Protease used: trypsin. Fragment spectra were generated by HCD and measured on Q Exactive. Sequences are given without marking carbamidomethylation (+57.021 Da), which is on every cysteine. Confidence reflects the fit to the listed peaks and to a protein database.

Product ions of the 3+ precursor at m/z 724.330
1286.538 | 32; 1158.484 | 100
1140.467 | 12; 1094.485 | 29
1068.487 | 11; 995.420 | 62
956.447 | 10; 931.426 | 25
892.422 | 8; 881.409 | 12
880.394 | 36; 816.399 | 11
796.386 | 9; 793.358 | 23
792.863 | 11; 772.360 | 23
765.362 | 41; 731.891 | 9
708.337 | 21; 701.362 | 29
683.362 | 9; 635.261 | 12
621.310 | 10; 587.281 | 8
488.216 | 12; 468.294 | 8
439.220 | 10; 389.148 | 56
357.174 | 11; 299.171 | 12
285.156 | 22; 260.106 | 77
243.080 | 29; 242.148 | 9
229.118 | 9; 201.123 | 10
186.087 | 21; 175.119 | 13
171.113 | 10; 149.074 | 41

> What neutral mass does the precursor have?
Subtract 1.00728 from the m/z and multiply the result by 3: 2169.968 Da.

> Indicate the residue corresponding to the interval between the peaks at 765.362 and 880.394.
Gap 115.032: aspartate (D), residue mass 115.027.

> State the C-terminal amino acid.
That is arginine (R).

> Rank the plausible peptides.
MQEVVANLQYDDGSGM(ox)K(gg)R
Match probability: 0.99
Lower-ranked matches: none close

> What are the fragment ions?
1158.484 y9
260.106 b2
995.420 y8
389.148 b3
765.362 y6
880.394 y7
1286.538 y10
1094.485 y9-CH4SO
243.080 b2-NH3
931.426 y8-CH4SO
772.360 b7
285.156 int(VAN)
186.087 int(AN)
708.337 y5
175.119 y1
299.171 int(ANL)
635.261 y10-NH3^2
1140.467 y9-H2O
488.216 b4
816.399 y7-CH4SO
792.863 y13^2
357.174 int(QEV)
171.113 int(VA)
621.310 y4
201.123 int(EV-CO)
956.447 y16^2
229.118 int(EV)
242.148 int(LQ)
587.281 b5